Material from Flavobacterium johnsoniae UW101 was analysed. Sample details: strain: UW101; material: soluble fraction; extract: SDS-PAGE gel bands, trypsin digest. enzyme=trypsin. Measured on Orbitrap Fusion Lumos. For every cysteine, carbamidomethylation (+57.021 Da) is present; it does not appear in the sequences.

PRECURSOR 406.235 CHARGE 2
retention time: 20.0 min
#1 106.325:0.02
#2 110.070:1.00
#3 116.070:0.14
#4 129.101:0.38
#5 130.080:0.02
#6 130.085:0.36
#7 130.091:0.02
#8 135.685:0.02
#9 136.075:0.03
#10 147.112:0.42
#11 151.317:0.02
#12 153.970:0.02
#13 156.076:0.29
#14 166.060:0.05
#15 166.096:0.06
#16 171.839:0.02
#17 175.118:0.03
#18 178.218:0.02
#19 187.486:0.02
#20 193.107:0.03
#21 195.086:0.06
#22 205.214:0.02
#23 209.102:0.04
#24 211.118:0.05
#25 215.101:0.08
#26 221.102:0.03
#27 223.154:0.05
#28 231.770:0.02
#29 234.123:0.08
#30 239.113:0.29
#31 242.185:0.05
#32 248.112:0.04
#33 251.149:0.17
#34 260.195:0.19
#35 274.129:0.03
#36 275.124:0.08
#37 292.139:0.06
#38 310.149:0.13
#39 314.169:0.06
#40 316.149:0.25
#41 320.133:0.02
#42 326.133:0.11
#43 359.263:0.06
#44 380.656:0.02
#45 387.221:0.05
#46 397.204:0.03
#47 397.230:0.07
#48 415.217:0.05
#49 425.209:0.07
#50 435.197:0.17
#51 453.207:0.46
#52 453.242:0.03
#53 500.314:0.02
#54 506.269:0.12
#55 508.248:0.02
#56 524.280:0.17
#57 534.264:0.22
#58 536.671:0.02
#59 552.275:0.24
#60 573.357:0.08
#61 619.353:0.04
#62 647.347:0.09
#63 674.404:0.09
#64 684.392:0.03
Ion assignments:
- y1, 147.112
- y2, 260.195
- y3, 359.263
- y5, 573.357
- y6, 674.404
- b2, 239.113
- b3, 310.149
- b4, 453.207
- b5, 552.275
- y1-H2O, 129.101
- y1-NH3, 130.085
- y2-H2O, 242.185
- b2-H2O, 221.102
- b3-H2O, 292.139
- b4-H2O, 435.197
- b5-H2O, 534.264
- b6-H2O, 647.347
- a2, 211.118
- a4, 425.209
- a5, 524.280
- p-H2O 2+, 397.230
- internal AE[Methyl], 215.101
- internal AE[Methyl]V, 314.169
- internal TAE[Methyl], 316.149
- internal TAE[Methyl]V, 415.217
- Imm-H, 110.070
Top hit: HTAE[Methyl]VLK
Est. probability: 90%
Other possibilities: n/a
Formula: C36H62N10O11; Calculated mass: 810.4600 Da; Bond coverage: 6 of 6; From protein: Probable malate:quinone oxidoreductase (mqo, A5FGX2); Precursor neutral mass: 810.455 Da